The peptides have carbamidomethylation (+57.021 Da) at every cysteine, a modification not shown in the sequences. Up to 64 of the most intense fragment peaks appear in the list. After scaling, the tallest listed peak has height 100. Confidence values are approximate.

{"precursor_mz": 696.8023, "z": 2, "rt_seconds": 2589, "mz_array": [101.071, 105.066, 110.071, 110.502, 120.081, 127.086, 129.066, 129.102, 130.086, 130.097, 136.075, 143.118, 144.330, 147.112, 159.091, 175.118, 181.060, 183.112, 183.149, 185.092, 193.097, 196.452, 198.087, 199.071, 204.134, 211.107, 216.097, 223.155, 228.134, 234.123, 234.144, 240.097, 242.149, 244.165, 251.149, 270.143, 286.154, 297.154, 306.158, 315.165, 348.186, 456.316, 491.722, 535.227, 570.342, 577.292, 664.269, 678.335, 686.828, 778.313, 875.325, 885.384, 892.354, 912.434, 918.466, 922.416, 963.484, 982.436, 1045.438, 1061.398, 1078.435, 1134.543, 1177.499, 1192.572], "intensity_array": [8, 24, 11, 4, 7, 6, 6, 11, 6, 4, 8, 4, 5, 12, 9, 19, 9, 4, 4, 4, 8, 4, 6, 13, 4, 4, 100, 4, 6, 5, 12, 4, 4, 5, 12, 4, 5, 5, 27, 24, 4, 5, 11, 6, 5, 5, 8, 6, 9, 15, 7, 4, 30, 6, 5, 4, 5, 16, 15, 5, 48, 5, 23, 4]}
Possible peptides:
* SQVWNNENDMR	99%
Chemical formula: C56H85N19O21S | Share of listed intensity explained: 55% | Backbone bonds with an ion: 8 of 10 | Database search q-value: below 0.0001 | Taxon: Sparus aurata | Observed mass: 1391.590 Da
Peak identities: [(175.118, "y1"), (306.158, "y2"), (535.227, "y4"), (664.269, "y5"), (778.313, "y6"), (892.354, "y7"), (1078.435, "y8"), (1177.499, "y9"), (216.097, "b2"), (315.165, "b3"), (875.325, "y7-NH3"), (1061.398, "y8-NH3"), (198.087, "b2-H2O"), (199.071, "b2-NH3"), (297.154, "b3-H2O"), (228.134, "int QV"), (286.154, "int VW"), (101.071, "imm. Q"), (159.091, "imm. W")]

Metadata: Derived from Sparus aurata. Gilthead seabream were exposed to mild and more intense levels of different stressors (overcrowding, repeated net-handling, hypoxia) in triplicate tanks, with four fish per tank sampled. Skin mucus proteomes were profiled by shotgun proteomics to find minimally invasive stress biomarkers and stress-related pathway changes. Sample details: material: skin mucus; treatment: hypoxia. Enzyme: trypsin. Run on Q Exactive.